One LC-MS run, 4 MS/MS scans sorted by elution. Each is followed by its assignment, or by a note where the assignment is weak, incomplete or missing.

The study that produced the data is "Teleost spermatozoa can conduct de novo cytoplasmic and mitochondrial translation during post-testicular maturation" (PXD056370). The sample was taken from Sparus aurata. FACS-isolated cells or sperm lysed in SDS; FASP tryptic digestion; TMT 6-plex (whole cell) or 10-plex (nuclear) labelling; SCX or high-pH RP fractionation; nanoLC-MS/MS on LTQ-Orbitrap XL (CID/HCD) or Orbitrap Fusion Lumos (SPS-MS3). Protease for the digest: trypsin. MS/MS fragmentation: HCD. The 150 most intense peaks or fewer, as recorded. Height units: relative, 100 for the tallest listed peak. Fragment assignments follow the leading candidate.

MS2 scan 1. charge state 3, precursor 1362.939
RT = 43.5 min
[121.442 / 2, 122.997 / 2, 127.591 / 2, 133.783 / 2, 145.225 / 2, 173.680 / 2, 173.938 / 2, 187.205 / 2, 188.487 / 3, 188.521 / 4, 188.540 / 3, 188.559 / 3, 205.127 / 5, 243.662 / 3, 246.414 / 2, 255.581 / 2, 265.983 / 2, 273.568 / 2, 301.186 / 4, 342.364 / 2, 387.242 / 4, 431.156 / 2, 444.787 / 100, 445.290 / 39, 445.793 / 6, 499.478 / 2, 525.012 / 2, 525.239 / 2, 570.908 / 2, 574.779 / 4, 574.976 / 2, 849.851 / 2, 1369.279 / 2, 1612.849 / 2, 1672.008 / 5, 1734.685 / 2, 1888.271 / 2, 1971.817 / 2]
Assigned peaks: none
Top candidate: not identified

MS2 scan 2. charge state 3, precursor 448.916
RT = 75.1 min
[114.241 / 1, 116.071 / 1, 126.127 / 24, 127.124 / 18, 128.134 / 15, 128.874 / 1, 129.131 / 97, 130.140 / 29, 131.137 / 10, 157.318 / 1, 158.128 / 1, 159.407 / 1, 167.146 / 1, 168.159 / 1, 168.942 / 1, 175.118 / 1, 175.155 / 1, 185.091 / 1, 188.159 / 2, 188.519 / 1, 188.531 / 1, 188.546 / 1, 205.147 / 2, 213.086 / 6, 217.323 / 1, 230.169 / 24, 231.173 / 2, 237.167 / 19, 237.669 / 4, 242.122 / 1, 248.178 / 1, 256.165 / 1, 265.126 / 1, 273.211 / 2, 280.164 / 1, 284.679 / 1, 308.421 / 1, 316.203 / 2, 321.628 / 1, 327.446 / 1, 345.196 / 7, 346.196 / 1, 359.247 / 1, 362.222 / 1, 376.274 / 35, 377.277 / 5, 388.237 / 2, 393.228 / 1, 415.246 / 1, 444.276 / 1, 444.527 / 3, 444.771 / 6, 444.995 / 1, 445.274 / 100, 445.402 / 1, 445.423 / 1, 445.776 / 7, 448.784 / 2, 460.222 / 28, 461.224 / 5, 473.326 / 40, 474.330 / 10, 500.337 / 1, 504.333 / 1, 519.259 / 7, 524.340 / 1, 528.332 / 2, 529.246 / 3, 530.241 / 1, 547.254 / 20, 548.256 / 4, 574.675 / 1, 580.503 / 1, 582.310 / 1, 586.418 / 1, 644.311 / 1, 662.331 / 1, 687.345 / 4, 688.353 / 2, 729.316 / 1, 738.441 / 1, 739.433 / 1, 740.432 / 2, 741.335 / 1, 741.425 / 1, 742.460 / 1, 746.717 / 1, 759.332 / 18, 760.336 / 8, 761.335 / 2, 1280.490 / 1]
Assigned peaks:
reporter	126.127
reporter	127.124
reporter	128.134
reporter	129.131
reporter	130.140
reporter	131.137
int. SP	185.091
int. PD	213.086
whole tag	230.169
whole tag+i	231.173
y2^2	237.167
y2^2+i	237.669
b1	345.196
b1+i	346.196
y1-17	359.247
y1	376.274
y1+i	377.277
b2	460.222
b2+i	461.224
y2	473.326
y2+i	474.330
a3	519.259
b3-18	529.246
b3-18+i	530.241
b3	547.254
b3+i	548.256
b4	644.311
b5	759.332
b5+i	760.336
b5+2i	761.335
Top candidate: [TMT6plex]-DDSPDLPK[TMT6plex]
Reliability: fairly confident
Protein match: Albumin (ALB, P02769)
Protein positions: 131-138
Order taken from the database: none

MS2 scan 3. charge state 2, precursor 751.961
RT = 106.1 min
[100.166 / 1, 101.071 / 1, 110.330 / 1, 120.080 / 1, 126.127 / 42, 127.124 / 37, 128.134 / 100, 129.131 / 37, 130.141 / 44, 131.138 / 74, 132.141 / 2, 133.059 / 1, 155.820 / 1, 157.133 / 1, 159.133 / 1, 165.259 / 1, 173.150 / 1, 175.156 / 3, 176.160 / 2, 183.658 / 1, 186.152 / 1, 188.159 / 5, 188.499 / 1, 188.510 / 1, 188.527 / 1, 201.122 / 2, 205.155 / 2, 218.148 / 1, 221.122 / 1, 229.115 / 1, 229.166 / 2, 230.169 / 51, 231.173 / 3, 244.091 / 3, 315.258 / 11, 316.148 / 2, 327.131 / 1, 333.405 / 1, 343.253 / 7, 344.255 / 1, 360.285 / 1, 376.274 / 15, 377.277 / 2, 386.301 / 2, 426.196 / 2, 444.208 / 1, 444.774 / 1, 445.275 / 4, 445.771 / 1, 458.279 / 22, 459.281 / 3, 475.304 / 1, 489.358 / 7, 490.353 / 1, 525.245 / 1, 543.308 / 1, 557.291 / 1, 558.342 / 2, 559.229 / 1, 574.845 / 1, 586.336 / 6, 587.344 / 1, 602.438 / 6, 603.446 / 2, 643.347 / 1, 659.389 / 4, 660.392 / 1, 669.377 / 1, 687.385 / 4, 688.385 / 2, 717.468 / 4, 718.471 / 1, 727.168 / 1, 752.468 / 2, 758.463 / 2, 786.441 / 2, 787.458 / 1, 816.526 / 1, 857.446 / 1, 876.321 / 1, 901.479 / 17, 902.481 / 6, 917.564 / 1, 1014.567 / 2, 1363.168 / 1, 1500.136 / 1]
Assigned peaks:
imm. Q	101.071
reporter	126.127
reporter	127.124
reporter	128.134
reporter	129.131
reporter	130.141
reporter	131.138
reporter+i	132.141
int. TV	201.122
int. DI	229.115
whole tag	230.169
whole tag+i	231.173
int. DQ	244.091
a1	315.258
int. TVD	316.148
b1	343.253
b1+i	344.255
y1	376.274
y1+i	377.277
int. DQTV	444.208
b2	458.279
b2+i	459.281
y2	489.358
y2+i	490.353
a3	558.342
b3	586.336
b3+i	587.344
y3	602.438
y3+i	603.446
a4	659.389
a4+i	660.392
b4-18	669.377
b4	687.385
b4+i	688.385
y4	717.468
y4+i	718.471
y5	816.526
b6	901.479
b6+i	902.481
b7	1014.567
Top candidate: [TMT6plex]-IDQTVDIIK[TMT6plex]
Reliability: confident
Protein match: Septin 4a (LOC115594052, A0A671X8T6)
Protein positions: 240-248
Order taken from the database: none

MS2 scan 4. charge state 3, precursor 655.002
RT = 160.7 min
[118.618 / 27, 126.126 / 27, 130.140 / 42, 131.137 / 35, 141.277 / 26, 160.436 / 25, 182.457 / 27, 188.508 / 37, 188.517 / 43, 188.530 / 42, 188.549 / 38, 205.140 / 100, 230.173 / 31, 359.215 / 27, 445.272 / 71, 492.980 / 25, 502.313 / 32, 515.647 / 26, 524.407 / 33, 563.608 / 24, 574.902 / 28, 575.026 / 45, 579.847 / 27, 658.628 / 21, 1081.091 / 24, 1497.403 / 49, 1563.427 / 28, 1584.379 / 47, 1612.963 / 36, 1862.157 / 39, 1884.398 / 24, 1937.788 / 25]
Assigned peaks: none
Top candidate: unknown